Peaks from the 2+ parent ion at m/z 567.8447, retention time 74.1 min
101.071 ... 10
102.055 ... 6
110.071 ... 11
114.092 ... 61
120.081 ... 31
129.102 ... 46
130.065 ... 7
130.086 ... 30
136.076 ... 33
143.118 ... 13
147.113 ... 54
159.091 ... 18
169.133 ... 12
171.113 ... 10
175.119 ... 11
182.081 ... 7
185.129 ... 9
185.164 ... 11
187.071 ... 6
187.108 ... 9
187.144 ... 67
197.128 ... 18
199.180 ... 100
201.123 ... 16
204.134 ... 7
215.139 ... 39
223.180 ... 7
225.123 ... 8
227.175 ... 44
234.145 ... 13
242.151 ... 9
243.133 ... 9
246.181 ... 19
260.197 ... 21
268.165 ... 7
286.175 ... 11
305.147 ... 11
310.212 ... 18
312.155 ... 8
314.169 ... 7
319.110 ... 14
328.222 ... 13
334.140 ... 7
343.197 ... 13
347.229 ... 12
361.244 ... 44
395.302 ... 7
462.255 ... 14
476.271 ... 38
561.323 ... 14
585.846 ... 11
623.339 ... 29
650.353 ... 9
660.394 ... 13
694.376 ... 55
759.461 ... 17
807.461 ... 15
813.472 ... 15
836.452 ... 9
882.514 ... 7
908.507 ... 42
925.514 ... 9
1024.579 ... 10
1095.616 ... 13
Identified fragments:
  147.113 y(1) +K
  260.197 y(2) +L
  361.244 y(3) +T
  476.271 y(4) +N[Deamidated]
  623.339 y(5) +F
  694.376 y(6) +A
  807.461 y(7) +I
  908.507 y(8) +T
  227.175 b(2) +LL
  328.222 b(3) +T
  129.102 y(1)-18
  130.086 y(1)-17
  310.212 b(3)-18
  199.180 a(2)
  185.129 internal IA
  187.144 internal LT-28
  197.128 internal LT-18
  215.139 internal LT
  268.165 internal TIA-18
  286.175 internal TIA
  334.140 internal AFN[Deamidated]
  120.081 imm(F)
Match: LLTIAFN[Deamidated]TLK - 99%
Mods: deamidation on N7 | Error: +4.6 ppm | Explained intensity: 58% | Backbone bonds with an ion: 8 of 9 | Residues whose order the peaks leave open: none

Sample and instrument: The sample under study is from Drosophila melanogaster. Protein cleavage by trypsin. Instrument: Q Exactive; fragmentation: HCD.